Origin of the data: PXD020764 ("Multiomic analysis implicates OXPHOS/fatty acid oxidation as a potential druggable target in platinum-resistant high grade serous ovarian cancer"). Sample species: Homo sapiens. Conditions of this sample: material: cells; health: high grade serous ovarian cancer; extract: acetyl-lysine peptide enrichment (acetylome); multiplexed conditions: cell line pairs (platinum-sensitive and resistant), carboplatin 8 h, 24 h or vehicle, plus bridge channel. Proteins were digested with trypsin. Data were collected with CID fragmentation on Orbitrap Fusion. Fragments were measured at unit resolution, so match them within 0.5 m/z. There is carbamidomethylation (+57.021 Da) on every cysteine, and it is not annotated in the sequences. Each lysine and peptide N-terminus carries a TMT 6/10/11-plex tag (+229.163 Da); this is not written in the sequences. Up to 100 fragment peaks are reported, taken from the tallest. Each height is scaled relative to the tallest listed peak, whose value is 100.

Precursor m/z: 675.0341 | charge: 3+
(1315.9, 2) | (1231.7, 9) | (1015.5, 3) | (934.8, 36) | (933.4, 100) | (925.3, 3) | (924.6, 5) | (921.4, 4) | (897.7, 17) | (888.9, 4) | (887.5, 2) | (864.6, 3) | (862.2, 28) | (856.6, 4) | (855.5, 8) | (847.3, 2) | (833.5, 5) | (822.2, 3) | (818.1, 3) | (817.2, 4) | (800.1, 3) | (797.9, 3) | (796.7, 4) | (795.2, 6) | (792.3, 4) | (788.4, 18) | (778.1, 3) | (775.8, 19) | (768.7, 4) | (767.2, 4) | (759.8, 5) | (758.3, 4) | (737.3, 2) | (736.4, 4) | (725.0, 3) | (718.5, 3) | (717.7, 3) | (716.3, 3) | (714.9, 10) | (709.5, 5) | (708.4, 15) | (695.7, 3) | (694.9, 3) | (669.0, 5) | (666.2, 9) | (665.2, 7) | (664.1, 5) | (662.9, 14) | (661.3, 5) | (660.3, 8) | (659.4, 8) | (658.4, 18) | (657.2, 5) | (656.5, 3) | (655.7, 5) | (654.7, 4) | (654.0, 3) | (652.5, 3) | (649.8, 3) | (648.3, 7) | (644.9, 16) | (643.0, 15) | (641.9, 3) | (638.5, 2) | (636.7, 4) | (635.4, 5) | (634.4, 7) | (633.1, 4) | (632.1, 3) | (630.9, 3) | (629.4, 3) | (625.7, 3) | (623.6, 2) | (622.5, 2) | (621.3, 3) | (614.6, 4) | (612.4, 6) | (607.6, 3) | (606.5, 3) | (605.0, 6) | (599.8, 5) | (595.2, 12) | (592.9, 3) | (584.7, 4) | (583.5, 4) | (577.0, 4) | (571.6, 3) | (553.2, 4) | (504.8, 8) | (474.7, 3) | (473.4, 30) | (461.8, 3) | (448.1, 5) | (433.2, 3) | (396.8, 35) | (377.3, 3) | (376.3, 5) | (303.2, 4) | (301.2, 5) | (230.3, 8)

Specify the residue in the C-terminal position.
Lysine, i.e. K.

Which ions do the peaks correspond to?
301.2 is b(1) | 376.3 is y(1) | 396.8 is y(4)++ | 448.1 is b(2) | 473.4 is y(2) | 504.8 is y(6)++ | 595.2 is b(3) | 629.4 is y(3) | 658.4 is y(8)++ | 708.4 is b(4) | 709.5 is b(4) isotope | 714.9 is y(9)++ | 775.8 is b(10)++ | 788.4 is y(10)++ | 855.5 is b(5) | 856.6 is b(5) isotope | 862.2 is y(11)++ | 921.4 is y(5) | 1015.5 is b(6) | 1231.7 is b(8)

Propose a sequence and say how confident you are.
AFFLFCSEYRPK
Probability correct: 0.99

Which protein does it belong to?
High mobility group protein B1 (HMGB1, P09429), residues 101 to 112 (other genes whose proteins hold it: 1).

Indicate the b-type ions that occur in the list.
b1, b2, b3, b4, b5, b6, b8 and b10.

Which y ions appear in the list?
y1, y2, y3, y4, y5, y6, y8, y9, y10 and y11.